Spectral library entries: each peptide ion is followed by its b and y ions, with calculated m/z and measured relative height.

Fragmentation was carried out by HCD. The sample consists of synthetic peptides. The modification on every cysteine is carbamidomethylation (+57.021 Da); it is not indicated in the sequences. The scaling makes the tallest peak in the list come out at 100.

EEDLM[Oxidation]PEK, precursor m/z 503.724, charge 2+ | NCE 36
147.113 26 y_1
259.092 3 b_2
276.155 17 y_2
373.208 100 y_3
487.203 2 b_4
520.244 19 y_4
633.328 6 y_5
748.355 12 y_6

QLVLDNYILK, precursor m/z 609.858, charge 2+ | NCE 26
147.113 14 y_1
242.150 29 b_2
260.197 18 y_2
341.218 20 b_3
373.281 5 y_3
439.753 17 y_7^2
454.302 2 b_4
489.287 13 y_8^2
536.344 5 y_4
545.829 1 y_9^2
569.329 1 b_5
650.387 23 y_5
765.414 74 y_6
846.436 1 b_7
878.498 100 y_7
959.520 1 b_8
977.567 77 y_8
1090.651 5 y_9

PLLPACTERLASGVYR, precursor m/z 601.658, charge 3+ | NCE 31
175.119 2 y_1
211.144 28 b_2
324.228 5 b_3
338.182 1 y_2
421.281 1 b_4
461.267 1 y_8^2
576.312 1 y_10^2
576.316 1 b_10^2
581.304 1 y_5
652.341 1 y_6
652.349 1 b_6
656.327 2 y_11^2
691.846 5 y_12^2
740.372 100 y_13^2
796.914 35 y_14^2
853.456 13 y_15^2

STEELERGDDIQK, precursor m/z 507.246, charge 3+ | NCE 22
147.113 2 y_1
189.087 22 b_2
275.171 1 y_2
318.130 1 b_3
388.255 2 y_3
416.220 2 y_7^2
423.204 2 b_7^2
447.172 2 b_4
451.714 1 b_8^2
480.741 6 y_8^2
537.283 9 y_9^2
560.256 1 b_5
566.741 1 b_10^2
601.804 21 y_10^2
666.326 100 y_11^2
675.331 1 y_6
716.849 8 y_12^2